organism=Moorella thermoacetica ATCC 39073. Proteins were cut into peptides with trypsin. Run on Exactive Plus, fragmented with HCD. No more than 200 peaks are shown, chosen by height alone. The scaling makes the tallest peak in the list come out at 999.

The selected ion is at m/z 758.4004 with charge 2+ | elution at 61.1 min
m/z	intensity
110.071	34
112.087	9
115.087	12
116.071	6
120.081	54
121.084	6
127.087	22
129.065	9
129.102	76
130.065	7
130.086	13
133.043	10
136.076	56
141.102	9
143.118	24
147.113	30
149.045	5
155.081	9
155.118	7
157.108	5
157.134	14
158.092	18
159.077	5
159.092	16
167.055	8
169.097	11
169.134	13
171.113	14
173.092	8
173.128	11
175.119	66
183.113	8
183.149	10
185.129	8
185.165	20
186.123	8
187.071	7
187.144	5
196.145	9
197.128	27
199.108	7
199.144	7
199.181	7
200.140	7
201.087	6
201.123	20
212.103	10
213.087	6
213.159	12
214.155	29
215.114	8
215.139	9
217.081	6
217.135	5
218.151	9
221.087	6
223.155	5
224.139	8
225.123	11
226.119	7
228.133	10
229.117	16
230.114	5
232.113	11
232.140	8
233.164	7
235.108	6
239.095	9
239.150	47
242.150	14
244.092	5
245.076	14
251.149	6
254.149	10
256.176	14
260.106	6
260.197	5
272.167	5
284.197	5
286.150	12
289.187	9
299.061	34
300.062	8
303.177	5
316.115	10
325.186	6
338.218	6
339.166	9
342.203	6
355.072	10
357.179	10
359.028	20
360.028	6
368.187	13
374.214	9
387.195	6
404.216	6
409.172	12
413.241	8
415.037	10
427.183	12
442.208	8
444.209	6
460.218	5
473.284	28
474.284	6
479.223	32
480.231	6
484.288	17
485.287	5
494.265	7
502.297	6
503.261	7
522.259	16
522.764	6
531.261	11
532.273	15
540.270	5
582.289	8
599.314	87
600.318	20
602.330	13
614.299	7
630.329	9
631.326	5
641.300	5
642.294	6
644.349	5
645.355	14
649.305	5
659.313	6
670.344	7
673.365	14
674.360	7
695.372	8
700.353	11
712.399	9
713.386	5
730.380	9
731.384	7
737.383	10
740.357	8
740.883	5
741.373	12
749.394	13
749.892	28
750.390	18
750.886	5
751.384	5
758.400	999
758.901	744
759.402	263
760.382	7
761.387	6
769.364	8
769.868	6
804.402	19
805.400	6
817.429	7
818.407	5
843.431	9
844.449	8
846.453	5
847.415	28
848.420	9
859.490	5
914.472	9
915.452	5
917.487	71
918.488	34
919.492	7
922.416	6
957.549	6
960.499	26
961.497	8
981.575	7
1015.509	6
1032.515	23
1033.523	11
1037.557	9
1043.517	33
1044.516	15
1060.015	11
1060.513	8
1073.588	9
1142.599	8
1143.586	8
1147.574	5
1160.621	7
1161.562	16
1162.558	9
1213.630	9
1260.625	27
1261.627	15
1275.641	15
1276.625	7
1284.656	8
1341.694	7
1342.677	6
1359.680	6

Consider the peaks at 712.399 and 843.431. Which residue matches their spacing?
The spacing of 131.032 matches methionine (M), whose residue mass is 131.040.

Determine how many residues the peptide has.
Peptide length = 14 residues.

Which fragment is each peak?
112.087 -> imm. R-NH3, 157.108 -> y_1-H2O, 158.092 -> y_1-NH3, 175.119 -> y_1, 215.114 -> y_2-NH3, 232.140 -> y_2, 239.150 -> b_2-NH3, 242.150 -> internal VAA, 256.176 -> b_2, 286.150 -> y_3-NH3, 303.177 -> y_3, 338.218 -> b_3-NH3, 374.214 -> y_4, 473.284 -> y_5, 474.284 -> y_5 13C, 484.288 -> b_4, 485.287 -> b_4 13C, 522.259 -> b_9 2+, 522.764 -> b_9 2+ 13C, 582.289 -> b_5-NH3, 599.314 -> b_5, 600.318 -> b_5 13C, 602.330 -> y_6, 673.365 -> y_7, 695.372 -> b_6-NH3, 700.353 -> y_13-NH3 2+, 712.399 -> b_6, 749.394 -> p-H2O 2+, 749.892 -> p-NH3 2+, 750.390 -> p-NH3 2+ 13C, 750.886 -> p-NH3 2+ 13C2, 751.384 -> p-NH3 2+ 13C3, 758.400 -> p 2+, 758.901 -> p 2+ 13C, 759.402 -> p 2+ 13C2, 804.402 -> y_8, 805.400 -> y_8 13C, 843.431 -> b_7, 914.472 -> b_8, 917.487 -> y_9, 918.488 -> y_9 13C, 919.492 -> y_9 13C2, 1032.515 -> y_10, 1033.523 -> y_10 13C, 1043.517 -> b_9, 1044.516 -> b_9 13C, 1142.599 -> b_10, 1161.562 -> y_11, 1162.558 -> y_11 13C, 1213.630 -> b_11, 1260.625 -> y_12, 1261.627 -> y_12 13C, 1284.656 -> b_12, 1341.694 -> b_13

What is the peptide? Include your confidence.
VRVEDLMAEVAAGR
Confidence: 99%
Lower-ranked matches: none

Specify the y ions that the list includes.
y1, y2, y3, y4, y5, y6, y7, y8, y9, y10, y11 and y12.

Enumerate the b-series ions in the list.
b2, b4, b5, b6, b7, b8, b9, b10, b11, b12 and b13.